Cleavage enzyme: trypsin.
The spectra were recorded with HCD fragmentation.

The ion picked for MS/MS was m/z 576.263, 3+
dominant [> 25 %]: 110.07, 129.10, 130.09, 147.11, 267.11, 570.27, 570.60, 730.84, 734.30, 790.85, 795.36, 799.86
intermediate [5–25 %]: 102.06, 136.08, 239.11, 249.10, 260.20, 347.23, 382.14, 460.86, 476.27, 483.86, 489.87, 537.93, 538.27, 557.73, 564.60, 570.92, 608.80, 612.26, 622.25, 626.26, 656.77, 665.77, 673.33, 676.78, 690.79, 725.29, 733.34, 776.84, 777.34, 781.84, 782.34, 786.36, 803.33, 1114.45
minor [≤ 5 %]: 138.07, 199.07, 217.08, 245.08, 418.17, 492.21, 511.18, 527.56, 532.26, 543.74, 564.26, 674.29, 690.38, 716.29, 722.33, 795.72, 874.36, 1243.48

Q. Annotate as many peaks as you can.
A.
147.11  y1
260.20  y2
347.23  y3
476.27  y4
608.80  y10++
673.33  y11++
730.84  y12++
795.36  y13++
267.11  b2
382.14  b3
511.18  b4
492.21  b8++
1114.45  b9
557.73  b9++
626.26  b10++
690.79  b11++
734.30  b12++
129.10  y1-H2O
130.09  y1-NH3
722.33  y12-NH3++
786.36  y13-H2O++
249.10  b2-H2O
725.29  b12-H2O++
781.84  b13-H2O++
239.11  a2
199.07  int(ES-H2O)
217.08  int(ES)
245.08  int(ED)
102.06  E immonium
110.07  H immonium
782.34  b13-H2O++ M+1

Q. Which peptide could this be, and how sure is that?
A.
1. HEDETTNRMHESLK (0.99)

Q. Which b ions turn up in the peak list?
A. b2, b3, b4, b8, b9, b10, b11 and b12.

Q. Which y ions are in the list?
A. y1, y2, y3, y4, y10, y11, y12 and y13.

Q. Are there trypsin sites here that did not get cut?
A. 1, located after R8.

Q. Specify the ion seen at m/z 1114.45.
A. The signal at m/z 1114.45 is annotated b9: the first 9 residues (HEDETTNRM), charge 1+.